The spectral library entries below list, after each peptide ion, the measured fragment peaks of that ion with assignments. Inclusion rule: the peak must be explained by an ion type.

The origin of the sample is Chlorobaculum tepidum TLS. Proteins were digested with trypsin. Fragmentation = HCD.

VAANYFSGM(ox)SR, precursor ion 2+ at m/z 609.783
m=242.150 i=25 [b3]
m=257.124 i=18 [AAN internal]
m=349.150 i=17 [ANY internal]
m=466.208 i=18 [y4]
m=489.242 i=48 [y5-CH4SO]
m=553.240 i=86 [y5]
m=636.311 i=85 [y6-CH4SO]
m=700.308 i=100 [y6]
m=799.372 i=55 [y7-CH4SO]
m=863.372 i=51 [y7]
m=913.416 i=62 [y8-CH4SO]
m=977.411 i=25 [y8]
m=984.454 i=34 [y9-CH4SO]
m=1031.419 i=17 [y9-NH3]
m=1048.452 i=39 [y9]
Probability correct: 99%